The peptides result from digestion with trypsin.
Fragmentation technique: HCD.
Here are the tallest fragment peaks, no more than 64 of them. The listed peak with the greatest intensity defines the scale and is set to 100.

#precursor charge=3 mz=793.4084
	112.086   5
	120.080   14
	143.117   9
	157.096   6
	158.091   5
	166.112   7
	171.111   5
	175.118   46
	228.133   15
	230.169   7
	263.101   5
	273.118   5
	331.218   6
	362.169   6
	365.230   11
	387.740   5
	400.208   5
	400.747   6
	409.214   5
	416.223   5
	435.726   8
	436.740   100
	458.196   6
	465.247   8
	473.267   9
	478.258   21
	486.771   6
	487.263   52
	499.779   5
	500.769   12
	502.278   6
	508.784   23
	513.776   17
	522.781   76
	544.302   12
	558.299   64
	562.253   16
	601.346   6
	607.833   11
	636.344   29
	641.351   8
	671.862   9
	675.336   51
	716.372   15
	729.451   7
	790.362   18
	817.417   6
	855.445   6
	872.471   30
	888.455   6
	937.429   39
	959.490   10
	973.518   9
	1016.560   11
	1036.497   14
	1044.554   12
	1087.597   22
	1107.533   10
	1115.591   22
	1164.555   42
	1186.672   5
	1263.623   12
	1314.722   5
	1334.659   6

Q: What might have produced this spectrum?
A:
  [+229.1629]-RGTGGVDTAAVGAVFDISNADR: confident

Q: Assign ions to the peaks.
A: 112.086: imm R-NH3, 120.080: imm F, 143.117: internal-AV-CO, 157.096: internal-GV, 158.091: y1-NH3, 171.111: internal-AV, 175.118: y1, 228.133: internal-AVG, 230.169: tag ion, 263.101: internal-FD, 273.118: y2-NH3, 362.169: internal-VFD, 436.740: b7++, 458.196: y4-NH3, 478.258: b8-H2O++, 487.263: b8++, 513.776: b9-H2O++, 522.781: b9++, 558.299: b10++, 562.253: y5, 607.833: b11++, 636.344: b12++, 641.351: b5-NH3, 671.862: b13++, 675.336: y6, 790.362: y7, 855.445: b7-NH3, 872.471: b7, 937.429: y8, 973.518: b8, 1016.560: a9, 1036.497: y9, 1044.554: b9, 1087.597: a10, 1107.533: y10, 1115.591: b10, 1164.555: y11, 1263.623: y12, 1334.659: y13

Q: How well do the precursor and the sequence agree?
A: The theoretical value, m/z 793.4136, yields a relative error of -6.5 ppm.

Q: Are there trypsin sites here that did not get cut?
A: The chain stayed uncut after R1, which makes 1.

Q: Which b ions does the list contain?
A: b7, b8, b9, b10, b11, b12 and b13.